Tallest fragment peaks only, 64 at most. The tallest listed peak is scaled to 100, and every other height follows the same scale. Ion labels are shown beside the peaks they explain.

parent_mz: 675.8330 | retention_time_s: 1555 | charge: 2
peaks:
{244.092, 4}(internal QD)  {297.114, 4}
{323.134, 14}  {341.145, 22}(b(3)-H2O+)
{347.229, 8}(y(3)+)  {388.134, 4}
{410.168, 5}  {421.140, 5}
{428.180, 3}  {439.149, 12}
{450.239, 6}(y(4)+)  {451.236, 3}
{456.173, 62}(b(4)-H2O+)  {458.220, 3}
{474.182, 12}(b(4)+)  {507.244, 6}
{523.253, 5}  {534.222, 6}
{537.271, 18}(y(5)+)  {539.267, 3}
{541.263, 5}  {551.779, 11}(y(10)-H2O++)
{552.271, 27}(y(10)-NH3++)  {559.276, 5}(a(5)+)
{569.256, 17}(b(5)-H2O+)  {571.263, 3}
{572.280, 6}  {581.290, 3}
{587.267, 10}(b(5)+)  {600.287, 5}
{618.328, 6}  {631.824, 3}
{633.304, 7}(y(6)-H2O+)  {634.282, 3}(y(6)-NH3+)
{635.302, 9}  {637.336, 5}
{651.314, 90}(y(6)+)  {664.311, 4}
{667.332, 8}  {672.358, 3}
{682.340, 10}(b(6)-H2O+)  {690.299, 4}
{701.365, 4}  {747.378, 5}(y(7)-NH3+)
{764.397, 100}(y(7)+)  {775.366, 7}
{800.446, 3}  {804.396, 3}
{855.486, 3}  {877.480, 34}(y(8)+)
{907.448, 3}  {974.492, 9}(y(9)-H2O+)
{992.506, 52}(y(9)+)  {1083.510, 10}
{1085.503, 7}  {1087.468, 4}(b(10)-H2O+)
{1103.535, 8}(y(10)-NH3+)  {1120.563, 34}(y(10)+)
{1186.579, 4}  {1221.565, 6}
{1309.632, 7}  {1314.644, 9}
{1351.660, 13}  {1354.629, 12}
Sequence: ETQDLLNSCTVK (0.99)
Elemental formula: C55H95N15O22S
Calculated mass: 1349.6497 Da
Matched intensity: 71%
Cleavages seen: 8 of 11

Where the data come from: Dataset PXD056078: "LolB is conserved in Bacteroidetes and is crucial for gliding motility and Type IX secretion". Species: Flavobacterium johnsoniae. Proteolysis was carried out with trypsin. The instrument used was timsTOF Pro.